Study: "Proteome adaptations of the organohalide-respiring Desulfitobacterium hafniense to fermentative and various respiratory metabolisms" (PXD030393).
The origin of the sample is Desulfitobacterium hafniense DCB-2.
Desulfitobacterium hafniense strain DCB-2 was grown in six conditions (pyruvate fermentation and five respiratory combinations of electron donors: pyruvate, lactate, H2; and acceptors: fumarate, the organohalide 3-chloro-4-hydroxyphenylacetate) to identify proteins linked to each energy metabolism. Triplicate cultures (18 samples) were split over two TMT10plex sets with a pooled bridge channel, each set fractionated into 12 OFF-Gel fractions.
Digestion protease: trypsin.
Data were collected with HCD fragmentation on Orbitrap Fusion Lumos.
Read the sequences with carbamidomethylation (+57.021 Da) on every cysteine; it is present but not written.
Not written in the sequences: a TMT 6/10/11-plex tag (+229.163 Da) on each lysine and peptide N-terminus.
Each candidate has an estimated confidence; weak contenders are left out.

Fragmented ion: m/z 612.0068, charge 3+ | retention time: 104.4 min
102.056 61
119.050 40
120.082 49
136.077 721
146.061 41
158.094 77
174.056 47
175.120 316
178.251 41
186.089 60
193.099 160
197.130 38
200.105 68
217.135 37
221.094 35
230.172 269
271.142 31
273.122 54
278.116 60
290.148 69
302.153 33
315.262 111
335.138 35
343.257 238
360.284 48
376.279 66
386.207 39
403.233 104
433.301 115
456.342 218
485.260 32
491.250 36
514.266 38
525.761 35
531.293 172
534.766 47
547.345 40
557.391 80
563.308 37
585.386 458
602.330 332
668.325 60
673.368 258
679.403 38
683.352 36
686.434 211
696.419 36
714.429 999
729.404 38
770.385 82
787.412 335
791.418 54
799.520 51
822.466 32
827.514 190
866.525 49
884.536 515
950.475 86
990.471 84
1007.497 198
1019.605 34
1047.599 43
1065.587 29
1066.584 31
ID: ILEEIGYNAAQIDR
Match probability: 99%
Calculated mass: 1832.9835 Da
Error: +8.2 ppm
Bonds covered: 13 of 13
Protein match: Metal dependent phosphohydrolase (Dhaf_1260, B8G1A2)
Species: Desulfitobacterium hafniense
Neutral mass: 1832.999 Da
Residues the ladder does not order: none
Peak annotations:
y1 175.120
y2 290.148
y3 403.233
y4 531.293
y5 602.330
y6 673.368
y7 787.412
y8 950.475
y9 1007.497
b1 343.257
b2 456.342
b3 585.386
b4 714.429
b5 827.514
b6 884.536
b7 1047.599
y1-NH3 158.094
y2-NH3 273.122
y3-NH3 386.207
y4-NH3 514.266
y7-NH3 770.385
y9-NH3 990.471
b4-H2O 696.419
b6-H2O 866.525
a1 315.262
a3 557.391
a4 686.434
a5 799.520
a7 1019.605
internal NA 186.089
internal GY-CO 193.099
internal AQ 200.105
internal GY 221.094
internal AAQ 271.142
internal YN 278.116
internal GYN 335.138
imm E 102.056
imm Y 136.077
cleaved tag 230.172